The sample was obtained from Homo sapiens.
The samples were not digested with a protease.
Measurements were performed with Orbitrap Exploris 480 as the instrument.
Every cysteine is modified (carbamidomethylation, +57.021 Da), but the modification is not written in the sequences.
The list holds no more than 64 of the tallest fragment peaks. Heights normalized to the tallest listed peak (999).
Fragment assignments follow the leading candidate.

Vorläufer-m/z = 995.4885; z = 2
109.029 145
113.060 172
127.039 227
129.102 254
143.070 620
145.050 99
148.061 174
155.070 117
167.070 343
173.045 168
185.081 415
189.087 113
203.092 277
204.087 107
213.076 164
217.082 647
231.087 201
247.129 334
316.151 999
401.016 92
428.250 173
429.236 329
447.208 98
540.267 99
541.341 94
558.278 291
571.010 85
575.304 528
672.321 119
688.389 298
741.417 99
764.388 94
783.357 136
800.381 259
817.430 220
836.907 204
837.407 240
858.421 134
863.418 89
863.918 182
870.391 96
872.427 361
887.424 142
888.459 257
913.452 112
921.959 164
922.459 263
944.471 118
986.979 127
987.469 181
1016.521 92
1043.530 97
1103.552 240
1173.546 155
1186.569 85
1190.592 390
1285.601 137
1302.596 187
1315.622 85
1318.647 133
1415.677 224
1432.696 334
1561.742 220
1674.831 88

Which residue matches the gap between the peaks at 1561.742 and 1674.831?
Taking the difference yields 113.089, in agreement with leucine or isoleucine (L/I), residue mass 113.084.

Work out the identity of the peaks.
148.061 is y1 | 247.129 is y2 | 447.208 is y4 | 575.304 is y5 | 688.389 is y6 | 817.430 is y7 | 888.459 is y8 | 1016.521 is y9 | 1103.552 is y10 | 1190.592 is y11 | 1318.647 is y12 | 1432.696 is y13 | 1561.742 is y14 | 1674.831 is y15 | 217.082 is b2 | 316.151 is b3 | 429.236 is b4 | 558.278 is b5 | 672.321 is b6 | 800.381 is b7 | 1173.546 is b11 | 1302.596 is b12 | 1415.677 is b13 | 836.907 is b15^2 | 872.427 is b16^2 | 921.959 is b17^2 | 540.267 is b5-18 | 783.357 is b7-17 | 870.391 is b8-17 | 863.418 is b16-18^2 | 863.918 is b16-17^2 | 913.452 is b17-17^2 | 189.087 is a2 | 986.979 is precursor-17^2 | 428.250 is int. KEAV | 837.407 is b15^2 isotope | 922.459 is b17^2 isotope

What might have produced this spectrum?
SEVLENQSSQAELKEAVE
Reliability: firm, 99%
Next best: nothing close

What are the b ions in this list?
b2, b3, b4, b5, b6, b7, b11, b12, b13, b15, b16 and b17.

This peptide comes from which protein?
Chromogranin-A (CHGA, P10645), residues 105 to 122.

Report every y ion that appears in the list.
y1, y2, y4, y5, y6, y7, y8, y9, y10, y11, y12, y13, y14 and y15.